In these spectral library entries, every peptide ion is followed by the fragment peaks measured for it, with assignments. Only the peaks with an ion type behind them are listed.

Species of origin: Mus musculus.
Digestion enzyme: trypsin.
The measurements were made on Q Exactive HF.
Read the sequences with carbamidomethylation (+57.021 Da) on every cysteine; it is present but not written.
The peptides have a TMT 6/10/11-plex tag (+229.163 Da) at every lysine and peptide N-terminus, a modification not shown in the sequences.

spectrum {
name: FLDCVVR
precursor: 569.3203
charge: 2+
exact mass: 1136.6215
peak_mz	I	annotation
112.0875	8	imm. R-NH3
120.0812	15	imm. F
133.0433	24	imm. C(cam)
157.1085	2	y1-H2O
158.0927	22	y1-NH3
175.1192	87	y1
230.1705	67	tag ion
232.1117	22	internal CV-CO
257.1610	18	y2-NH3
260.1064	15	internal CV
274.1877	8	y2
276.0658	9	internal DC
349.2436	16	a1
359.1750	2	internal CVV
375.1341	9	internal DCV
377.2390	31	b1
389.1496	14	internal LDC
462.3279	6	a2
488.2188	3	internal LDCV
490.3228	27	b2
516.2610	7	y4-NH3
533.2873	75	y4
605.3508	100	b3
631.2881	5	y5-NH3
648.3132	8	y5
737.3859	29	a4
761.3991	14	y6
765.3820	57	b4
836.4543	13	a5
864.4504	10	b5
}
Estimated probability: 0.99

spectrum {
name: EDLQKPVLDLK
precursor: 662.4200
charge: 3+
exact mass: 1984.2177
peak_mz	I	annotation
169.1338	6	internal PV-CO
197.1288	5	internal PV
230.1705	100	tag ion
331.2176	9	a1
359.2129	12	b1
376.2762	29	y1
425.2393	6	internal PVLD
474.2406	51	b2
489.3606	53	y2
536.8246	21	b5 2+
559.3287	3	a3
585.3516	4	b6 2+
587.3245	15	b3
599.4092	3	internal LQK
604.3920	17	y3
634.8853	9	b7 2+
635.9315	5	y7 2+
687.3893	8	a4
691.4321	5	b8 2+
715.3837	24	b4
717.4722	17	y4
748.9413	22	b9 2+
816.5430	4	y5
913.5942	38	y6
1072.6436	4	b5
}
Estimated probability: 0.90